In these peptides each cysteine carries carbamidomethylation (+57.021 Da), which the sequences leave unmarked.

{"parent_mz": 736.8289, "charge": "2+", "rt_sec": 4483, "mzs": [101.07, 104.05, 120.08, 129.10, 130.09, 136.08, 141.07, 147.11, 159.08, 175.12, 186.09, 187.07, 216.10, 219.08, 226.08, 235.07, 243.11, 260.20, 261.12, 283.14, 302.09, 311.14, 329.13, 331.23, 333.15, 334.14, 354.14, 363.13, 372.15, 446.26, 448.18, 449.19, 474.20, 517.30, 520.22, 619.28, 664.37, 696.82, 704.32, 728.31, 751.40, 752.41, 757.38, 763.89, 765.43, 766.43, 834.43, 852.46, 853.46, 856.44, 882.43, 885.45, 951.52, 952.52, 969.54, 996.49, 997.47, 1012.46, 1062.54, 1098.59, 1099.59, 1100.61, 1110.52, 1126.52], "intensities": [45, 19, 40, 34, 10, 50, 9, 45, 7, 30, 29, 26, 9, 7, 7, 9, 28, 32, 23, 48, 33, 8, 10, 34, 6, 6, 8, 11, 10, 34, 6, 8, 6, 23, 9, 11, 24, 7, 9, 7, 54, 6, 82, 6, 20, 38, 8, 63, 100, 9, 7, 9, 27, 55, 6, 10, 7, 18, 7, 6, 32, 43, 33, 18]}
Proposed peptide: M(+15.99)SQNNMSFADALK - fair; or MSQNNM(+15.99)SFADALK - speculative
These differ only in where the modification sits.
From protein: Homoserine dehydrogenase (BSQ49_00345, A0A3Q8CRX6); Species: Liquorilactobacillus hordei; Measured neutral mass: 1471.643 Da
Annotated peaks for the leading candidate:
147.11 y1
260.20 y2
331.23 y3
446.26 y4
517.30 y5
664.37 y6
751.40 y7
882.43 y8
996.49 y9
1110.52 y10
235.07 b2
363.13 b3
129.10 y1-H2O
130.09 y1-NH3
728.31 prec-NH3²⁺
334.14 int(FAD)
101.07 Imm-Q
104.05 Imm-M
120.08 Imm-F
Probably mixed in: ADGQFVSGGSILYR (2+, m/z 735.37): y1 175.12, b2 187.07, b4 372.15, y7 765.43, y8 852.46, y9 951.52, y10 1098.59

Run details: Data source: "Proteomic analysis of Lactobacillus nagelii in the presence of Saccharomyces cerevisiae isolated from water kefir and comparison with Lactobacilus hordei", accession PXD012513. Experimental condition: organism: Liquorilactobacillus hordei; strain: TMW 1.1822; material: whole culture cells; treatment: none (single culture); time: 10 hour; medium: water kefir medium. Proteins were subjected to digestion with trypsin. Acquisition details: instrument Q Exactive HF, fragmentation HCD.